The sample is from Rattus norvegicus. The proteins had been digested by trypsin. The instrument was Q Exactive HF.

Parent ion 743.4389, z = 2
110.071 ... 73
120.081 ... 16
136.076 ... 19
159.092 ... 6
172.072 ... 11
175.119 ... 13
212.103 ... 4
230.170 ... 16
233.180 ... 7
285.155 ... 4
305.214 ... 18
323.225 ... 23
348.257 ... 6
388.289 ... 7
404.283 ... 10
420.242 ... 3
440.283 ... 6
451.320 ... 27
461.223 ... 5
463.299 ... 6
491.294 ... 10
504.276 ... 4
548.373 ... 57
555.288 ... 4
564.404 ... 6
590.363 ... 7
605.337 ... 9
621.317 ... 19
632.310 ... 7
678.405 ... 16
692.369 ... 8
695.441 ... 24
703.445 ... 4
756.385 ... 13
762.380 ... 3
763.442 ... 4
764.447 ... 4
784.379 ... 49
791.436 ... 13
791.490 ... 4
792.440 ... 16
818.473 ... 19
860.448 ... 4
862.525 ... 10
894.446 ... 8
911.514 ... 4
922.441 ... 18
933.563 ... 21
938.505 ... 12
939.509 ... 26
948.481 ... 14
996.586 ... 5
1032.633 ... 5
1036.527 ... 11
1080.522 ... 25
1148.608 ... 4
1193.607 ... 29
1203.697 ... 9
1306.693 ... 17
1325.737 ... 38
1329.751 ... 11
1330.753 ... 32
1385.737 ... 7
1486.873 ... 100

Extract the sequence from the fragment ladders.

Taking the precursor at m/z 743.4389 with its charge of 2+, we get a neutral mass of 1484.863 Da.

Reading from the C-terminal end, the y series starts at water plus a proton (19.018):
y1 451.320: +432.302 = K(+304.21)
y2 548.373: +97.053 = P
y3 695.441: +147.068 = F
MH+ - last y ion: 790.43 = an unassigned stretch

Reading from the N-terminal end, the b series starts at a proton (1.007):
b1 491.294: +490.287 = W with the terminal +304.21
b2 605.337: +114.043 = N
b3 692.369: +87.032 = S
b4 791.436: +99.067 = V
b5 938.505: +147.069 = F
From the last b ion to the whole peptide (MH+ - H2O): 529.35 = a gap that may be K(+304.21) + P (this step gives no order)

The matched peptide is [TMTpro]-WNSVFPK[TMTpro], calculated mass 1484.864 Da.

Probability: 0.99
Fragment assignments: y1 (451.320) | y2 (548.373) | y3 (695.441) | b1 (491.294) | b2 (605.337) | b3 (692.369) | b4 (791.436) | b5 (938.505) | a1 (463.299) | a4 (763.442) | immonium F (120.081) | immonium W (159.092) | tag ion (305.214)